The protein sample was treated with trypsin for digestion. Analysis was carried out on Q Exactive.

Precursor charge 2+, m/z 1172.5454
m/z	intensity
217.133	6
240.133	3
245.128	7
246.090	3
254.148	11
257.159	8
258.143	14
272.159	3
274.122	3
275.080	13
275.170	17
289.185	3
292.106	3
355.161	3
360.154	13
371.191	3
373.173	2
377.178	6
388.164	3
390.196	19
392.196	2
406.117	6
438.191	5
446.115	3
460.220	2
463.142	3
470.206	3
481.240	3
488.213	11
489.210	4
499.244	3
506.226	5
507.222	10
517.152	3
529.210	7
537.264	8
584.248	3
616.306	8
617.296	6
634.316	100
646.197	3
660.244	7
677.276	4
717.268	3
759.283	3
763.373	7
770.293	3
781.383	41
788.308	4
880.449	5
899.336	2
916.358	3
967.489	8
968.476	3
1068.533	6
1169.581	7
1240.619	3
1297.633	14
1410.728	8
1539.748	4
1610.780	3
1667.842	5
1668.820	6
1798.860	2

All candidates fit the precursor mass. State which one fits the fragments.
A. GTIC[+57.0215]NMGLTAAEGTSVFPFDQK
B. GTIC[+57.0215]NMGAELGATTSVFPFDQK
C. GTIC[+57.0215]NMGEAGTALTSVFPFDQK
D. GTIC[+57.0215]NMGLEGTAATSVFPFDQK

B - GTIC[+57.0215]NMGAELGATTSVFPFDQK.

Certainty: 99%
Identified fragments: internal FP-CO 217.133; internal FP 245.128; internal NM 246.090; b3-H2O 254.148; y2-H2O 257.159; y2-NH3 258.143; b3 272.159; internal IC[+57.0215] 274.122; internal C[+57.0215]N 275.080; y2 275.170; internal PFD 360.154; internal GAEL 371.191; y3-NH3 373.173; internal IC[+57.0215]N 388.164; y3 390.196; internal FPF 392.196; internal C[+57.0215]NM 406.117; internal C[+57.0215]NMG 463.142; internal PFDQ 488.213; internal TIC[+57.0215]N 489.210; internal FPFD 507.222; b5-NH3 529.210; y4 537.264; y5-H2O 616.306; y5-NH3 617.296; y5 634.316; b6-NH3 660.244; b6 677.276; b7-NH3 717.268; y6-H2O 763.373; y6 781.383; b8-NH3 788.308; y7 880.449; b9-H2O 916.358; y8 967.489; y9 1068.533; y10 1169.581; y11 1240.619; y12 1297.633; y13 1410.728; y14 1539.748; y15 1610.780; y16 1667.842; y17 1798.860